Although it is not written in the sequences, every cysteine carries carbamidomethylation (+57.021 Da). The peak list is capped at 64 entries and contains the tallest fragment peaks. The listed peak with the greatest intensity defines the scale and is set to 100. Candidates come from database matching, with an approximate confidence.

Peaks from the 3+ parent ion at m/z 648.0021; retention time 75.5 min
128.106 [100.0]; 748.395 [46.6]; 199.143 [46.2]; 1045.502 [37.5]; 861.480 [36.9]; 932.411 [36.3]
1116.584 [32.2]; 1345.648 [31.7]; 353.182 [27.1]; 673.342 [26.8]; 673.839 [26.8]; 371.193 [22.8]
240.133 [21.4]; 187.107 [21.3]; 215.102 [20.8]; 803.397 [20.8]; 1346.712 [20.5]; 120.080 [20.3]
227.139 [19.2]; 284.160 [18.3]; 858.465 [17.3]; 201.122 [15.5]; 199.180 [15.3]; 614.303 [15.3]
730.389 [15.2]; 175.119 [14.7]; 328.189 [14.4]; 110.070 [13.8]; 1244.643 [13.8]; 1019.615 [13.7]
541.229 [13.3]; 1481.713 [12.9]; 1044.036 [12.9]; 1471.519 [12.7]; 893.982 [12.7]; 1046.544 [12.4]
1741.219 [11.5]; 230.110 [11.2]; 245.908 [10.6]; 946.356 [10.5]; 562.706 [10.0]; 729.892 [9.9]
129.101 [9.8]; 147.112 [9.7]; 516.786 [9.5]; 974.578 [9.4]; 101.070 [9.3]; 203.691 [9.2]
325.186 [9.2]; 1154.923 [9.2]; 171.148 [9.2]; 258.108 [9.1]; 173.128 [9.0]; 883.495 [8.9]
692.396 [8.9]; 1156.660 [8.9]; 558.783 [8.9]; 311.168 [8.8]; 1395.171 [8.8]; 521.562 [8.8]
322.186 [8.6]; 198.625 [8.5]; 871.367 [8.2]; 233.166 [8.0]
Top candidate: (ac)-LAGSLLTQALESHAEGFR
Conf.: 99%
Mass error: -5.7 ppm
Matched intensity: 44%
Backbone bonds with an ion: 9 of 17
Source protein: Mannosyl-oligosaccharide glucosidase (MOGS, Q13724)
Organism: Homo sapiens
Precursor neutral mass: 1940.984 Da
Order not shown by the fragments: L1-A2, T7-Q8, E11-G16
Assignments: a1 at 128.11, a2 at 199.14, y9 at 1045.50, y8 at 932.41, y12 at 1345.65, b4-H2O at 353.18, b13-NH3++ at 673.84, b4 at 371.19, b13-NH3 at 1346.71, imm(F) at 120.08, b2 at 227.14, b3 at 284.16, internal SL at 201.12, y1 at 175.12, imm(H) at 110.07, imm(Q) at 101.07, internal AEG at 258.11, internal SL-CO at 173.13, y10++ at 558.78, y2 at 322.19

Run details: The sample material stems from Homo sapiens. The protein sample was treated with trypsin for digestion. Fragmented using HCD.